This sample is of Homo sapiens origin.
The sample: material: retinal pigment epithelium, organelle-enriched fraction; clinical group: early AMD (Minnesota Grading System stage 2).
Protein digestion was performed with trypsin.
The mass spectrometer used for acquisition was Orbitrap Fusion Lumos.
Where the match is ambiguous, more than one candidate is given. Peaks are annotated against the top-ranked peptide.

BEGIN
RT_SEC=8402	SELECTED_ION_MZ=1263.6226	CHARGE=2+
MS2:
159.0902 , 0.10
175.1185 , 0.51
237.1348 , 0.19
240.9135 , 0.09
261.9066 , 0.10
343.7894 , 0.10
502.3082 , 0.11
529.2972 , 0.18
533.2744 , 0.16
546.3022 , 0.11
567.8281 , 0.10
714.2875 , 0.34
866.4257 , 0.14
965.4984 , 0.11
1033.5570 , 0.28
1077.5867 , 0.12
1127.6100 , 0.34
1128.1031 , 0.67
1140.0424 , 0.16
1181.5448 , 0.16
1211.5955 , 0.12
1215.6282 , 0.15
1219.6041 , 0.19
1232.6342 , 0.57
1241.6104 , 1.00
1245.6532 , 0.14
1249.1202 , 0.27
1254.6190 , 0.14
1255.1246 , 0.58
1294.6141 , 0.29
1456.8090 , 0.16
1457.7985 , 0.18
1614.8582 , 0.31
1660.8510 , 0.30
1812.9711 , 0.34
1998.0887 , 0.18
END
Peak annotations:
175.1185 y1
533.2744 y5
866.4257 y7
965.4984 y8
1232.6342 y11
1614.8582 y15
1812.9711 y17
1033.5570 y19^2+
1127.6100 y21^2+
714.2875 b6
1181.5448 b11
1294.6141 b12
1660.8510 b16
1215.6282 y11-NH3
1254.6190 precursor-H2O^2+
1255.1246 precursor-NH3^2+
159.0902 W immonium
1128.1031 y21^2+ isotope
Candidate: C(+39.99)ETSPRPTPATLPVAVWFGATER - tentative, 40%; something else - tentative, 60%
Observed mass: 2525.231 Da